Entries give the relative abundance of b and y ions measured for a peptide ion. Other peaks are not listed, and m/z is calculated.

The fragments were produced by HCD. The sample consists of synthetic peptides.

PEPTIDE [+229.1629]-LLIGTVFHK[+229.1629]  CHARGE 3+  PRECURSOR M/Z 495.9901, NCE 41
m/z=973.628, y=20, label=b7
m/z=917.541, y=20, label=y6
m/z=826.560, y=80, label=b6
m/z=759.471, y=30, label=y4
m/z=727.492, y=460, label=b5
m/z=660.403, y=260, label=y3
m/z=626.444, y=519, label=b4
m/z=569.422, y=330, label=b3
m/z=513.335, y=609, label=y2
m/z=456.338, y=709, label=b2
m/z=376.276, y=999, label=y1
m/z=343.254, y=390, label=b1
m/z=330.705, y=90, label=y3++
m/z=257.171, y=699, label=y2++

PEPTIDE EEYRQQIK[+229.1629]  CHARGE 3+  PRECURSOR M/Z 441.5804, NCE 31
m/z=834.374, y=30, label=b6
m/z=745.477, y=20, label=y4
m/z=617.418, y=30, label=y3
m/z=597.346, y=90, label=y7++
m/z=578.257, y=30, label=b4
m/z=532.824, y=450, label=y6++
m/z=489.360, y=310, label=y2
m/z=451.293, y=160, label=y5++
m/z=376.276, y=999, label=y1
m/z=259.092, y=20, label=b2
m/z=245.184, y=10, label=y2++

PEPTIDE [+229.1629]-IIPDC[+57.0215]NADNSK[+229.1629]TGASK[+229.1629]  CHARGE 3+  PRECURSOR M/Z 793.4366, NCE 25
m/z=1242.599, y=10, label=b9
m/z=1136.704, y=10, label=y7
m/z=1128.556, y=160, label=b8
m/z=1018.528, y=330, label=y15++
m/z=1013.529, y=10, label=b7
m/z=1002.017, y=30, label=b15++
m/z=961.986, y=999, label=y14++
m/z=958.501, y=40, label=b14++
m/z=922.982, y=20, label=b13++
m/z=913.459, y=20, label=y13++
m/z=894.472, y=70, label=b12++
m/z=855.946, y=310, label=y12++
m/z=843.948, y=90, label=b11++
m/z=775.931, y=30, label=y11++
m/z=718.909, y=20, label=y10++
m/z=692.414, y=70, label=y5
m/z=683.391, y=40, label=y9++
m/z=668.418, y=160, label=b4
m/z=625.877, y=519, label=y8++
m/z=591.366, y=70, label=y4
m/z=568.856, y=40, label=y7++
m/z=534.345, y=20, label=y3
m/z=525.340, y=30, label=y6++
m/z=463.308, y=30, label=y2
m/z=456.338, y=480, label=b2
m/z=376.276, y=30, label=y1
m/z=343.254, y=270, label=b1

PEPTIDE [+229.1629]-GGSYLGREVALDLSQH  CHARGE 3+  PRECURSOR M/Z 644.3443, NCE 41
m/z=1447.774, y=10, label=b12
m/z=1219.663, y=20, label=b10
m/z=888.478, y=10, label=b15++
m/z=824.449, y=40, label=b14++
m/z=780.933, y=30, label=b13++
m/z=764.414, y=20, label=b6
m/z=724.391, y=629, label=b12++
m/z=707.393, y=60, label=b5
m/z=666.877, y=40, label=b11++
m/z=610.335, y=120, label=b10++
m/z=594.308, y=70, label=b4
m/z=574.817, y=40, label=b9++
m/z=525.282, y=30, label=b8++
m/z=484.251, y=10, label=y4
m/z=460.761, y=40, label=b7++
m/z=431.245, y=40, label=b3
m/z=371.167, y=20, label=y3
m/z=287.192, y=10, label=b1
m/z=284.135, y=10, label=y2
m/z=156.077, y=999, label=y1

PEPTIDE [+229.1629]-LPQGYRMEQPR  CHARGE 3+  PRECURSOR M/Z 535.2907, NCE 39
m/z=1204.635, y=10, label=b8
m/z=788.450, y=50, label=b5
m/z=666.850, y=340, label=b9++
m/z=660.313, y=400, label=y5
m/z=631.309, y=839, label=y10++
m/z=625.387, y=270, label=b4
m/z=602.821, y=529, label=b8++
m/z=582.783, y=40, label=y9++
m/z=568.366, y=150, label=b3
m/z=538.300, y=50, label=b7++
m/z=529.273, y=240, label=y4
m/z=518.753, y=40, label=y8++
m/z=490.243, y=20, label=y7++
m/z=472.779, y=190, label=b6++
m/z=440.307, y=50, label=b2
m/z=408.711, y=30, label=y6++
m/z=400.230, y=270, label=y3
m/z=343.254, y=999, label=b1
m/z=330.660, y=10, label=y5++
m/z=272.172, y=260, label=y2
m/z=175.119, y=330, label=y1

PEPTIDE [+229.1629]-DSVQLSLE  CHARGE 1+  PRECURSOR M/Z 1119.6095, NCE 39
m/z=972.556, y=10, label=b7
m/z=859.472, y=150, label=b6
m/z=772.440, y=230, label=b5
m/z=659.356, y=999, label=b4
m/z=531.298, y=669, label=b3
m/z=432.229, y=889, label=b2
m/z=345.197, y=509, label=b1
m/z=261.145, y=10, label=y2
m/z=148.060, y=10, label=y1

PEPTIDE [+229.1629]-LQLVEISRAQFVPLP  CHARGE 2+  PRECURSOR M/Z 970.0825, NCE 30
m/z=1613.958, y=238, label=b12
m/z=1596.911, y=95, label=y14
m/z=1355.768, y=48, label=y12
m/z=1256.700, y=48, label=y11
m/z=1127.657, y=48, label=y10
m/z=1014.573, y=48, label=y9
m/z=925.592, y=48, label=b6
m/z=912.551, y=856, label=b14++
m/z=856.009, y=285, label=b13++
m/z=812.508, y=95, label=b5
m/z=807.482, y=999, label=b12++
m/z=757.948, y=428, label=b11++
m/z=684.414, y=95, label=b10++
m/z=683.465, y=143, label=b4
m/z=584.397, y=143, label=b3
m/z=471.313, y=190, label=b2
m/z=343.254, y=190, label=b1
m/z=326.207, y=238, label=y3
m/z=116.071, y=95, label=y1

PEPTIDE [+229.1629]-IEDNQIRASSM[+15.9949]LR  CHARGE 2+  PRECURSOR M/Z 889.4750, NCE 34
m/z=1603.831, y=113, label=b12
m/z=1343.712, y=75, label=b10
m/z=1098.610, y=94, label=b7
m/z=942.509, y=207, label=b6
m/z=829.425, y=320, label=b5
m/z=802.419, y=113, label=b12++
m/z=701.367, y=113, label=b4
m/z=672.359, y=94, label=b10++
m/z=596.317, y=132, label=y10++
m/z=587.324, y=603, label=b3
m/z=585.327, y=57, label=b8++
m/z=549.809, y=75, label=b7++
m/z=472.297, y=189, label=b2
m/z=343.254, y=226, label=b1
m/z=288.203, y=528, label=y2
m/z=175.119, y=999, label=y1

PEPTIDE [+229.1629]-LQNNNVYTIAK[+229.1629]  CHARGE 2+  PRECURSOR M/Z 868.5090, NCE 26
m/z=1393.764, y=220, label=y10
m/z=1360.742, y=260, label=b10
m/z=1289.705, y=240, label=b9
m/z=1265.705, y=180, label=y9
m/z=1176.621, y=280, label=b8
m/z=1075.573, y=210, label=b7
m/z=923.576, y=140, label=y6
m/z=912.510, y=470, label=b6
m/z=824.508, y=829, label=y5
m/z=813.442, y=230, label=b5
m/z=661.445, y=340, label=y4
m/z=585.356, y=110, label=b3
m/z=560.397, y=210, label=y3
m/z=471.313, y=320, label=b2
m/z=447.313, y=679, label=y2
m/z=376.276, y=999, label=y1
m/z=343.254, y=490, label=b1

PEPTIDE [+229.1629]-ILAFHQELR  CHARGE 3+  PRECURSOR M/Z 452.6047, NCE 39
m/z=1013.553, y=30, label=y8
m/z=900.469, y=50, label=y7
m/z=829.432, y=60, label=y6
m/z=811.503, y=20, label=b5
m/z=682.363, y=210, label=y5
m/z=674.444, y=340, label=b4
m/z=545.304, y=539, label=y4
m/z=534.806, y=20, label=b7++
m/z=527.375, y=999, label=b3
m/z=507.280, y=10, label=y8++
m/z=470.284, y=30, label=b6++
m/z=456.338, y=649, label=b2
m/z=417.246, y=170, label=y3
m/z=415.219, y=10, label=y6++
m/z=406.255, y=40, label=b5++
m/z=343.254, y=420, label=b1
m/z=341.685, y=210, label=y5++
m/z=288.203, y=380, label=y2
m/z=175.119, y=260, label=y1

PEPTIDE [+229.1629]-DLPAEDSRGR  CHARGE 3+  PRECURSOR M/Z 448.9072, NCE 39
m/z=870.441, y=70, label=b6
m/z=755.414, y=20, label=b5
m/z=626.371, y=40, label=b4
m/z=555.334, y=10, label=b3
m/z=500.762, y=120, label=y9++
m/z=475.274, y=20, label=y4
m/z=458.281, y=270, label=b2
m/z=444.220, y=130, label=y8++
m/z=345.197, y=180, label=b1
m/z=295.654, y=90, label=y5++
m/z=238.140, y=999, label=y4++
m/z=232.140, y=50, label=y2
m/z=175.119, y=30, label=y1

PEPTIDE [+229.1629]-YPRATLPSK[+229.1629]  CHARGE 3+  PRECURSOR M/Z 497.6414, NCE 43
m/z=931.556, y=30, label=b6
m/z=845.529, y=40, label=y6
m/z=818.472, y=30, label=b5
m/z=717.424, y=10, label=b4
m/z=673.445, y=90, label=y4
m/z=646.387, y=50, label=b3
m/z=560.361, y=999, label=y3
m/z=558.324, y=50, label=b8++
m/z=549.845, y=140, label=y8++
m/z=514.808, y=30, label=b7++
m/z=490.286, y=20, label=b2
m/z=466.282, y=50, label=b6++
m/z=463.308, y=480, label=y2
m/z=409.740, y=90, label=b5++
m/z=393.234, y=639, label=b1
m/z=376.276, y=350, label=y1
m/z=359.216, y=30, label=b4++
m/z=323.697, y=270, label=b3++
m/z=280.684, y=190, label=y3++

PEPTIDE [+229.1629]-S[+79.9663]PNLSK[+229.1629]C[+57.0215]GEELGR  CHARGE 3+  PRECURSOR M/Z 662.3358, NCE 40
m/z=1377.736, y=50, label=y10
m/z=1264.652, y=80, label=y9
m/z=1177.620, y=50, label=y8
m/z=1165.638, y=110, label=b6
m/z=820.362, y=240, label=y7
m/z=794.919, y=809, label=y12++
m/z=756.370, y=60, label=b9++
m/z=746.393, y=180, label=y11++
m/z=721.348, y=30, label=b4
m/z=689.372, y=170, label=y10++
m/z=660.331, y=250, label=y6
m/z=632.829, y=250, label=y9++
m/z=608.264, y=110, label=b3
m/z=603.310, y=100, label=y5
m/z=589.313, y=100, label=y8++
m/z=583.323, y=50, label=b6++
m/z=474.267, y=420, label=y4
m/z=397.169, y=599, label=b1
m/z=345.224, y=709, label=y3
m/z=232.140, y=210, label=y2
m/z=175.119, y=999, label=y1